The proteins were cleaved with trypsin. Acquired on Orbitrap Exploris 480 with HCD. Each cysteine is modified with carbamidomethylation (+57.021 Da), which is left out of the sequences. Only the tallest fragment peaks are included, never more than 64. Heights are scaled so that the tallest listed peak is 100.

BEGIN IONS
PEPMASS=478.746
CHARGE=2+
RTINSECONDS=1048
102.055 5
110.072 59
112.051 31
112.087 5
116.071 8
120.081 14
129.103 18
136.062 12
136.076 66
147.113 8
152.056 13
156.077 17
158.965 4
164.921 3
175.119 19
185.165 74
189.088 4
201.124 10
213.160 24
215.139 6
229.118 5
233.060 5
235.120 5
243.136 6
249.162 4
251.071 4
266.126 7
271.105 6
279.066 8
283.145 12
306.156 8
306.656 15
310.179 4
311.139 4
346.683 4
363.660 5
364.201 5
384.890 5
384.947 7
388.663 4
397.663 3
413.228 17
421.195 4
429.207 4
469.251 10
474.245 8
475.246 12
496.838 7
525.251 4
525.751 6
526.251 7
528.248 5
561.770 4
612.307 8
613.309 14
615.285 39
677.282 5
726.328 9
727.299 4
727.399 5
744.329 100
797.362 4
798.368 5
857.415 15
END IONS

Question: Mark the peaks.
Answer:
* 744.329 = y6
* 185.165 = a2
* 110.072 = Imm-H
* 615.285 = y5
* 213.160 = b2
* 175.119 = y1
* 413.228 = y3
* 857.415 = y7
* 526.251 = b5-H2O
* 243.136 = internal IE
* 215.139 = internal IE-CO
* 102.055 = Imm-E
* 363.660 = y6-H2O²⁺
* 112.087 = Imm-R-NH3
* 528.248 = y4
* 429.207 = y7²⁺
* 727.299 = y6-NH3

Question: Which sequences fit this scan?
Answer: VIESDTHR
Confidence: confident

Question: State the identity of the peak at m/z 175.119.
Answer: Peak at m/z 175.119, assigned y1: the last residue (R), charge 1+.

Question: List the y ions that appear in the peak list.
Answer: y1, y3, y4, y5, y6 and y7.